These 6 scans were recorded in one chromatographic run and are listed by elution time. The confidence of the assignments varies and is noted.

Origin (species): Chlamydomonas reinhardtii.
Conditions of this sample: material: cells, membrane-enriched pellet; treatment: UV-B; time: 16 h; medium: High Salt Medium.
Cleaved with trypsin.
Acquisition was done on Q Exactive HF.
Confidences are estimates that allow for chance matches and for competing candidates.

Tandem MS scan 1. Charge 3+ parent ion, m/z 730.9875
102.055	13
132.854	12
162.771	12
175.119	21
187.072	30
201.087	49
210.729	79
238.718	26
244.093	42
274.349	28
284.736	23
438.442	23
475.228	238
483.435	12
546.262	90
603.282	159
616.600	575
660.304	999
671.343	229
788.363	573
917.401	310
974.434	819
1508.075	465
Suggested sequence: AEAGPASTSSSAAEGEGAGGAGGGER - 0.90
Mods: none | Calculated monoisotopic mass: 2189.9421 Da | Error: -0.7 ppm | Order not fixed by the main ion series: A1-E2, A3-E14, G17-A18, G22-E25
Peak annotations: {"y1": 175.119, "y5": 475.228, "y6": 546.262, "y7": 603.282, "y8": 660.304, "y10": 788.363, "y11": 917.401, "y12": 974.434, "b2": 201.087, "int. EG": 187.072, "int. GEG": 244.093, "Imm-E": 102.055}

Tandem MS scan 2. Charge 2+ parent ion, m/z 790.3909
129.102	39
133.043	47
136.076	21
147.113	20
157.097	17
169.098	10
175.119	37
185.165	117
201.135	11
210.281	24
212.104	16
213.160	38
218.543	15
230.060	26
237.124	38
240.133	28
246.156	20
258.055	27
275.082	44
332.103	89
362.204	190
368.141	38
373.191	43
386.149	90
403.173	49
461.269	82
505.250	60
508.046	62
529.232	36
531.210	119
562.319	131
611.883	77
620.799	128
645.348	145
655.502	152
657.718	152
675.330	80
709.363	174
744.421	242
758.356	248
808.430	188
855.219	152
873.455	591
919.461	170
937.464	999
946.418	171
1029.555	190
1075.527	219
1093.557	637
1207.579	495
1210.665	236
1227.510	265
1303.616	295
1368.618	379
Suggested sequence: VIC(+57.02)NGVEVM(+15.99)TVGGTK - 0.99
Mods: carbamidomethylation on C3 and oxidation on M9 | Calculated monoisotopic mass: 1578.7746 Da | Error: -4.6 ppm | Order not fixed by the main ion series: V1-I2, G5-V6, G12-T14
Peak annotations: {"y1": 147.113, "y4": 362.204, "y5": 461.269, "y6": 562.319, "y7": 709.363, "y8": 808.430, "y9": 937.464, "y11": 1093.557, "b2": 213.160, "b3": 373.191, "y1-H2O": 129.102, "y8-CH4SO": 744.421, "y9-H2O": 919.461, "y11-CH4SO": 1029.555, "a2": 185.165, "int. GV": 157.097, "int. C(+57.02)N": 275.082, "int. C(+57.02)NG": 332.103, "Imm-C(cam)": 133.043}

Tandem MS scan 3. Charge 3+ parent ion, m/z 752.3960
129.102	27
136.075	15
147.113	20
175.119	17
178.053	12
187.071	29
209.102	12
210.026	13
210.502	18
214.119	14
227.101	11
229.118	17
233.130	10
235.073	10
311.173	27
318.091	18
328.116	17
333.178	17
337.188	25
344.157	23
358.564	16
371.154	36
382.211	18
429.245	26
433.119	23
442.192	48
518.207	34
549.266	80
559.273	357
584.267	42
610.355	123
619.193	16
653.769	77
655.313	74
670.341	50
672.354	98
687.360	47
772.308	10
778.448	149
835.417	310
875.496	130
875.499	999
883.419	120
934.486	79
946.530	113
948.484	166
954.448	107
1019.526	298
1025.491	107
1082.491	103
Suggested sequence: AAAPASVSAPSADAAAAPPAPAPTPK - 0.90
Mods: none | Calculated monoisotopic mass: 2254.1594 Da | Error: +3.0 ppm | Order not fixed by the main ion series: S6-A16, P19-A20, P21-P25
Peak annotations: {"y1": 147.113, "y6": 610.355, "y8": 778.448, "y9": 875.499, "y10": 946.530, "b3": 214.119, "b4": 311.173, "b5": 382.211, "y1-H2O": 129.102, "y9-H2O 2+": 429.245, "int. AD": 187.071, "int. AAPP": 337.188, "int. PSAD": 371.154, "int. PSADA": 442.192}

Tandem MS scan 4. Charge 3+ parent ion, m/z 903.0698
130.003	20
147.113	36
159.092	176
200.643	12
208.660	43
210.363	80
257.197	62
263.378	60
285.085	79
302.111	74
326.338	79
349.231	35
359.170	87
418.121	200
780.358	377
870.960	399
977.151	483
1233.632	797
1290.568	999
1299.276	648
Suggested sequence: VDDKYAHM(+15.99)ATAAPATAGTGVADAAWDD - 0.60
Peak annotations: {"b12": 1290.568, "b15 2+": 780.358, "Imm-W": 159.092}

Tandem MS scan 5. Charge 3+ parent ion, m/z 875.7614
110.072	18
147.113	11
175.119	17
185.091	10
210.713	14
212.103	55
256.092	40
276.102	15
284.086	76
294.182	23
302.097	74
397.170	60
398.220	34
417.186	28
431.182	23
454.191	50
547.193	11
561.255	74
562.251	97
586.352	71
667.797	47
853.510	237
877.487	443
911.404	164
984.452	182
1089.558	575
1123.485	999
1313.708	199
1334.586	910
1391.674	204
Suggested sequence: LFHQQSDQHLSSQPDPYTVLER - 0.90
Mods: none | Calculated monoisotopic mass: 2624.2619 Da | Error: +0.2 ppm | Order not fixed by the main ion series: L1-H3, Q4-Q8, S11-Q13, P14-D15, P16-E21
Peak annotations: {"y1": 175.119, "y7": 877.487, "y9": 1089.558, "y12": 1391.674, "b3": 398.220, "b8": 984.452, "b9 2+": 561.255, "Imm-H": 110.072}

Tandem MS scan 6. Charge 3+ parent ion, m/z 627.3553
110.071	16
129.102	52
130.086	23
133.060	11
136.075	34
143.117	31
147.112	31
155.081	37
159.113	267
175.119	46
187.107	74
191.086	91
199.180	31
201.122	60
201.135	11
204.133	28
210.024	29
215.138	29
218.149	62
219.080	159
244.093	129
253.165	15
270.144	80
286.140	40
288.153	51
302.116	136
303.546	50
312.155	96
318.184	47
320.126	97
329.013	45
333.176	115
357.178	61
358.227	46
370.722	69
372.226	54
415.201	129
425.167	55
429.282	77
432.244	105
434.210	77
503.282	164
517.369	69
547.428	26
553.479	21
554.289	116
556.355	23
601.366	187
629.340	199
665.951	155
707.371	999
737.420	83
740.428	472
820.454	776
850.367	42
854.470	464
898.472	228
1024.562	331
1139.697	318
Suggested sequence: SVTVDQILGINPDVKPGK - 0.90
Mods: none | Calculated monoisotopic mass: 1879.0415 Da | Error: +1.4 ppm | Order not fixed by the main ion series: S1-V2, V4-L8, G9-I10, P12-V14, K15-P16
Peak annotations: {"y1": 147.112, "y2": 204.133, "y4": 429.282, "y7": 740.428, "y7 2+": 370.722, "y8": 854.470, "y10": 1024.562, "b2": 187.107, "b3": 288.153, "y1-H2O": 129.102, "y1-NH3": 130.086, "b3-H2O": 270.144, "a2": 159.113, "int. PDV": 312.155, "int. DQI": 357.178}